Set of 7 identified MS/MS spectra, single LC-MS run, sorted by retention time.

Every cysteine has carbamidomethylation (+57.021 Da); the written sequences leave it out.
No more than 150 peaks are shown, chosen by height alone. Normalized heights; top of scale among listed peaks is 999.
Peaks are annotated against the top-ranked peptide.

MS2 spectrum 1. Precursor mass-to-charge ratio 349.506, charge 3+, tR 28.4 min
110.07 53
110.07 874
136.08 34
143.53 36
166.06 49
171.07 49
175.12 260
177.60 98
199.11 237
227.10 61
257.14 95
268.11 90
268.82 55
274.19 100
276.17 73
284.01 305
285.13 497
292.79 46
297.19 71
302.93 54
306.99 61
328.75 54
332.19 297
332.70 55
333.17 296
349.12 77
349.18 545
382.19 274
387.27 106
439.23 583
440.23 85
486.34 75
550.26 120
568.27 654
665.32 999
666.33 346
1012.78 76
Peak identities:
175.12 → y1 +R
276.17 → y2 +T
439.23 → y3 +Y
568.27 → y4 +E
665.32 → y5 +P
333.17 → y5^2
382.19 → b3 +PFH
550.26 → y4-H2O
199.11 → int. PE-CO
227.10 → int. PE
257.14 → int. FH-CO
285.13 → int. FH
110.07 → imm(H)
136.08 → imm(Y)
440.23 → y3 M+1
666.33 → y5 M+1
Leading candidate: PFHPEYTR [near certain, 99%]
Chemical formula: C49H67N13O13

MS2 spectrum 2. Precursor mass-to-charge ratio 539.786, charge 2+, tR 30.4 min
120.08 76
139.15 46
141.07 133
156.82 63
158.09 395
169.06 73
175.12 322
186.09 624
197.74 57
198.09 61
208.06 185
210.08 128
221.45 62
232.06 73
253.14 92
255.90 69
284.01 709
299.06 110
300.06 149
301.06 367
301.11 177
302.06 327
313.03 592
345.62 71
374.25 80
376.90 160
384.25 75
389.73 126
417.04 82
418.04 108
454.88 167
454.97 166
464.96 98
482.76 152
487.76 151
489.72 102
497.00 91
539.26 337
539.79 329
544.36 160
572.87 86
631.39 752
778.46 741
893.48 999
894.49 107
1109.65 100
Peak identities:
175.12 → y1 +R
374.25 → y3 +AK
544.36 → y5 +GI
631.39 → y6 +S
778.46 → y7 +F
389.73 → y7^2
893.48 → y8 +D
482.76 → y9^2 +A
186.09 → b2 +NA
301.11 → b3 +D
169.06 → b2-NH3
158.09 → a2
539.79 → parent^2
120.08 → imm(F)
894.49 → y8 M+1
Leading candidate: NADFSGIAKR [near certain, 99%]
Chemical formula: C46H75N15O15

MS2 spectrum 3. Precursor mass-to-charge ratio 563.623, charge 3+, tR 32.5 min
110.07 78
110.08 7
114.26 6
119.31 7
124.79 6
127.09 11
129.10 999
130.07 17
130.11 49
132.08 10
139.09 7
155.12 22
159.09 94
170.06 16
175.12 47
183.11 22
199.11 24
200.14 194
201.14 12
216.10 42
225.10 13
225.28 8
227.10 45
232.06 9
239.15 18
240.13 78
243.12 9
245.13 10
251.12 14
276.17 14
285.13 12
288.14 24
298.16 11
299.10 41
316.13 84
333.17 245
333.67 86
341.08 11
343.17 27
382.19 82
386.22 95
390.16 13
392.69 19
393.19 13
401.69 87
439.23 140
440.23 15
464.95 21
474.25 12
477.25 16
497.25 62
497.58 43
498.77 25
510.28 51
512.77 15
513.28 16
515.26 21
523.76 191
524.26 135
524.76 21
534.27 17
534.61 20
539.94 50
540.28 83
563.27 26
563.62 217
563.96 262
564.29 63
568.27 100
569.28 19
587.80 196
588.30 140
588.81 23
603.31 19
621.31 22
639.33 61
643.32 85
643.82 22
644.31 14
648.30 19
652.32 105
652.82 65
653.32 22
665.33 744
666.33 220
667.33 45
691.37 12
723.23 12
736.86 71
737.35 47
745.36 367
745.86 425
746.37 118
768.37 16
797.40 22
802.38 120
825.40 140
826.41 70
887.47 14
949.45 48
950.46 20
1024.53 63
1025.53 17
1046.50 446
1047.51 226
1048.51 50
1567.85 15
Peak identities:
175.12 → y1 +R
276.17 → y2 +T
439.23 → y3 +Y
568.27 → y4 +E
665.33 → y5 +P
333.17 → y5^2
802.38 → y6 +H
401.69 → y6^2
949.45 → y7 +F
1046.50 → y8 +P
523.76 → y8^2
587.80 → y9^2 +K
652.32 → y10^2 +E
745.36 → y11^2 +W
539.94 → y12^3 +K
200.14 → b2 +AK
386.22 → b3 +W
515.26 → b4 +E
887.47 → b7 +KPF
1024.53 → b8 +H
512.77 → b8^2
648.30 → y5-NH3
392.69 → y6-H2O^2
643.32 → y10-H2O^2
736.86 → y11-NH3^2
183.11 → b2-NH3
497.25 → b4-H2O
563.62 → parent^3
199.11 → int. PE-CO
227.10 → int. PE
245.13 → int. PF
285.13 → int. FH
288.14 → int. WE-CO
316.13 → int. WE
382.19 → int. PFH
390.16 → int. PEY
510.28 → int. KPFH
110.07 → imm(H)
159.09 → imm(W)
201.14 → b2 M+1
333.67 → y5^2 M+1
513.28 → b8^2 M+1
524.26 → y8^2 M+1
524.76 → y8^2 M+2
540.28 → y12^3 M+1
563.96 → parent^3 M+1
564.29 → parent^3 M+2
569.28 → y4 M+1
588.30 → y9^2 M+1
643.82 → y10-H2O^2 M+1
652.82 → y10^2 M+1
653.32 → y10^2 M+2
666.33 → y5 M+1
667.33 → y5 M+2
737.35 → y11-NH3^2 M+1
745.86 → y11^2 M+1
746.37 → y11^2 M+2
1025.53 → b8 M+1
1047.51 → y8 M+1
1048.51 → y8 M+2
Leading candidate: AKWEKPFHPEYTR [near certain, 99%]
Chemical formula: C80H113N21O20

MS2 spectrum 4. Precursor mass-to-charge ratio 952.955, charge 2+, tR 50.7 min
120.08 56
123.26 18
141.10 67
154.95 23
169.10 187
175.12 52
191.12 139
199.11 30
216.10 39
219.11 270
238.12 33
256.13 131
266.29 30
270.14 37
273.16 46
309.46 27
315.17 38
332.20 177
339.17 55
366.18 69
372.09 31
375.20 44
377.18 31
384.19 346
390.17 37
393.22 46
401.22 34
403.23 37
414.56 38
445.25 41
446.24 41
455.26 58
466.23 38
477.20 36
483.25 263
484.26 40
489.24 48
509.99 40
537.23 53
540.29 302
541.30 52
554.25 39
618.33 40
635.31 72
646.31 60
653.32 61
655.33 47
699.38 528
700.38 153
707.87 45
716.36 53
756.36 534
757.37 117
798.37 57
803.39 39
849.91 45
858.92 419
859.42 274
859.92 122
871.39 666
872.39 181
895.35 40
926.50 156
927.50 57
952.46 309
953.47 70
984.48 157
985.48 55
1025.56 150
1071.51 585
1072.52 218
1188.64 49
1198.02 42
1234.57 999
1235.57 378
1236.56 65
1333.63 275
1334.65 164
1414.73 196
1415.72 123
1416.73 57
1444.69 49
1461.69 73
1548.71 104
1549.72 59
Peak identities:
175.12 → y1 +R
393.22 → y3 +AF
540.29 → y4 +F
655.33 → y5 +D
756.36 → y6 +T
871.39 → y7 +N(deam)
984.48 → y8 +L
1071.51 → y9 +S
1234.57 → y10 +Y
1333.63 → y11 +V
1461.69 → y12 +Q
1548.71 → y13 +S
858.92 → y15^2 +PA
1444.69 → y12-NH3
849.91 → y15-H2O^2
339.17 → b4-H2O
554.25 → b6-H2O
653.32 → b7-H2O
141.10 → int. PA-CO
169.10 → int. PA
191.12 → int. FA-CO
199.11 → int. TP
216.10 → int. SQ
219.11 → int. FA
238.12 → int. PAS-H2O
256.13 → int. PAS
270.14 → int. TPA
315.17 → int. SQV
366.18 → int. FAF
384.19 → int. PASQ
483.25 → int. PASQV
646.31 → int. PASQVY
120.08 → imm(F)
484.26 → int. PASQV M+1
541.30 → y4 M+1
757.37 → y6 M+1
859.42 → y15^2 M+1
859.92 → y15^2 M+2
872.39 → y7 M+1
985.48 → y8 M+1
1072.52 → y9 M+1
1235.57 → y10 M+1
1549.72 → y13 M+1
Leading candidate: STPASQVYSLN(deam)TDFAFR [near certain, 99%]
Chemical formula: C85H125N21O29

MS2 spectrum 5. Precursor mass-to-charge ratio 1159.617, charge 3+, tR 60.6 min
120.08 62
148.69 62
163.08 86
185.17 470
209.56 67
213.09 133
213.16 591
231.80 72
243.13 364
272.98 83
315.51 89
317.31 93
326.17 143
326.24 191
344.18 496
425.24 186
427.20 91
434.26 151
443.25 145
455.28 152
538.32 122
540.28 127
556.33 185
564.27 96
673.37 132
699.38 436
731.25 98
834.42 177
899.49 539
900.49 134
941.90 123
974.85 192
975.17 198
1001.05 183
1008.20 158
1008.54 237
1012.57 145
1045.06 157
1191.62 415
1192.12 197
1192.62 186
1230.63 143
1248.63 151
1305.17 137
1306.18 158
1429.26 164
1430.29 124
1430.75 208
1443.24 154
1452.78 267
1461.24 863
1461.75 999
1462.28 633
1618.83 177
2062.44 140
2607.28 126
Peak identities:
434.26 → y4
699.38 → y7 +GAH
899.49 → y9 +SL
1012.57 → y10 +L
1230.63 → y12 +AM(ox)
1430.75 → y14 +SL
1618.83 → y16 +ST
1001.05 → y20^2
1191.62 → y23^2 +FFS
1305.17 → y25^2 +NI
1461.24 → y28^2 +PSQ
213.16 → b2 +LV
326.24 → b3 +L
455.28 → b4 +E
556.33 → b5 +T
1429.26 → y28-CH4SO^2
538.32 → b5-H2O
185.17 → a2
243.13 → int. LE
326.17 → int. LET-H2O
344.18 → int. LET
443.25 → int. VLET
540.28 → int. PSQNI
120.08 → imm(F)
900.49 → y9 M+1
1192.12 → y23^2 M+1
1192.62 → y23^2 M+2
1461.75 → y28^2 M+1
Leading candidate: LVLETPSQNIFFSPVSVSTSLAM(ox)LSLGAHSVTK [very likely, 90%]
Chemical formula: C156H254N38O49S

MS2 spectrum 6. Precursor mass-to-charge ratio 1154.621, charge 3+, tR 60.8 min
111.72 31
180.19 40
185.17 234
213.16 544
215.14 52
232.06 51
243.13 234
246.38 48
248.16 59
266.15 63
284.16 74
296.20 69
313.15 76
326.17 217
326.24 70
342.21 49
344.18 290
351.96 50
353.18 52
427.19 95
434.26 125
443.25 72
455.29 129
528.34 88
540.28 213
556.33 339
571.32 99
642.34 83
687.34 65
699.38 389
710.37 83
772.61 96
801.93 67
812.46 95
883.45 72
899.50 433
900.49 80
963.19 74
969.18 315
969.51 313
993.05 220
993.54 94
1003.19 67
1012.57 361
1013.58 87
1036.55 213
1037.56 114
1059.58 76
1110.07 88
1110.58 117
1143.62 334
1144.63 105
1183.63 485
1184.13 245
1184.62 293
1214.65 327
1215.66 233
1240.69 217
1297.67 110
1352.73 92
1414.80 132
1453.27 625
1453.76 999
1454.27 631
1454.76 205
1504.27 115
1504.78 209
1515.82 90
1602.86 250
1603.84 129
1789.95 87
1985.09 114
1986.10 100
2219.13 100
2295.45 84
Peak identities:
248.16 → y2 +TK
434.26 → y4 +SV
571.32 → y5 +H
699.38 → y7 +GA
812.46 → y8 +L
899.50 → y9 +S
1012.57 → y10 +L
1143.62 → y11 +M
1214.65 → y12 +A
1414.80 → y14 +SL
1515.82 → y15 +T
1602.86 → y16 +S
801.93 → y16^2
1985.09 → y20
993.05 → y20^2
1036.55 → y21^2 +S
1110.07 → y22^2 +F
1183.63 → y23^2 +F
1453.27 → y28^2
213.16 → b2 +LV
326.24 → b3 +L
455.29 → b4 +E
556.33 → b5 +T
185.17 → a2
528.34 → a5
215.14 → int. LE-CO
243.13 → int. LE
266.15 → int. SPV-H2O
284.16 → int. SPV
326.17 → int. LET-H2O
344.18 → int. LET
427.19 → int. PSQN
443.25 → int. VLET
540.28 → int. PSQNI
900.49 → y9 M+1
1013.58 → y10 M+1
1110.58 → y22^2 M+1
1144.63 → y11 M+1
1184.13 → y23^2 M+1
1184.62 → y23^2 M+2
1215.66 → y12 M+1
1986.10 → y20 M+1
Leading candidate: LVLETPSQNIFFSPVSVSTSLAMLSLGAHSVTK with an M+1 precursor [very likely, 90%]
Chemical formula: C156H254N38O48S

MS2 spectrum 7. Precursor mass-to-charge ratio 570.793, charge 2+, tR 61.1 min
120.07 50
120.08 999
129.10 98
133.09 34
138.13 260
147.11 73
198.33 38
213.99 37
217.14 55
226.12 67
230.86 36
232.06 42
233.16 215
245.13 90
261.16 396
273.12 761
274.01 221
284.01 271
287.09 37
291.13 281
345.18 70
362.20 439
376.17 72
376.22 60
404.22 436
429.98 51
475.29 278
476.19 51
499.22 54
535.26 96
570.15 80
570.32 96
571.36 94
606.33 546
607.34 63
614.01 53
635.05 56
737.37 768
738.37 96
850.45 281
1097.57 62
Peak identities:
147.11 → y1 +K
261.16 → y2 +N
362.20 → y3 +T
475.29 → y4 +I
606.33 → y5 +M
737.37 → y6 +M
850.45 → y7 +L
291.13 → b2 +(ac)-TF
404.22 → b3 +L
535.26 → b4 +M
129.10 → y1-H2O
345.18 → y3-NH3
273.12 → b2-H2O
376.22 → a3
217.14 → int. LM-CO
245.13 → int. LM
376.17 → int. LMM
120.08 → imm(F)
607.34 → y5 M+1
738.37 → y6 M+1
Leading candidate: (ac)-TFLMMITNK [near certain, 99%]
Chemical formula: C51H85N11O14S2

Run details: Sampled organism(s): Homo sapiens. Protein cleavage by trypsin. These are HCD spectra.